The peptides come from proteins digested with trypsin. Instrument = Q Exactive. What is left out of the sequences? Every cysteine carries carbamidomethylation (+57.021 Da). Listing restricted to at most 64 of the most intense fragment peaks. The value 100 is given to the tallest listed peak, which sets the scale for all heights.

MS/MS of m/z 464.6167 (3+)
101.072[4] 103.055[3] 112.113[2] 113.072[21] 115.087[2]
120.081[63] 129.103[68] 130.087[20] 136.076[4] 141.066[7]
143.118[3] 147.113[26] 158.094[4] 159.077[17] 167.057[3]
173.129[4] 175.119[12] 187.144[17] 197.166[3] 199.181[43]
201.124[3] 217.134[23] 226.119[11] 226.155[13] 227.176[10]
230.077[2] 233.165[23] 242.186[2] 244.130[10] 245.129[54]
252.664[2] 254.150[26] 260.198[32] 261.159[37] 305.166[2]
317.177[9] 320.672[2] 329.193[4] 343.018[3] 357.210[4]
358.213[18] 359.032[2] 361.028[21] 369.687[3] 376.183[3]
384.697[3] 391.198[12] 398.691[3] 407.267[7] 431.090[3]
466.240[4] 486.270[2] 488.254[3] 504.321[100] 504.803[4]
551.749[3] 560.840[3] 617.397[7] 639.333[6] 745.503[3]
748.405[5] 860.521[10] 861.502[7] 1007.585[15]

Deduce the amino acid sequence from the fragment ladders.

A precursor at m/z 464.6167 with charge 3+ means a neutral mass of 1390.828 Da.

Series: y; read from: C-terminus; start: water plus a proton (19.018):
y1 147.113: +128.095 = K
y2 260.198: +113.085 = L/I
y3 407.267: +147.069 = F
y4 504.321: +97.054 = P
y5 617.397: +113.076 = L/I
y6 745.503: +128.106 = K
y7 860.521: +115.018 = D
y8 1007.585: +147.064 = F
How far from the last y ion to MH+? 384.25 = a gap that this step does not resolve

Sequence with mass gaps: [gap 384.25]FDKLPFLK. I and L are not distinguished.

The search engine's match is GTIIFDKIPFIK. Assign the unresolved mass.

384.25 = GTII (calculated 384.237)
Calculated mass 1390.822 Da; observed 1390.828 Da.

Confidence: near certain, 99%
Assignments: y_4 at 504.321, y_1-H2O at 129.103, Imm-F at 120.081, y_2 at 260.198, y_1 at 147.113, b_3-H2O at 254.150, y_1-NH3 at 130.087, internal IPF at 358.213, b_2 at 159.077, y_8 at 1007.585, internal FDK at 391.198, y_7 at 860.521, y_3 at 407.267, y_5 at 617.397, b_2-H2O at 141.066, y_9²⁺ at 560.840, y_6 at 745.503, y_2-H2O at 242.186, y_4²⁺ at 252.664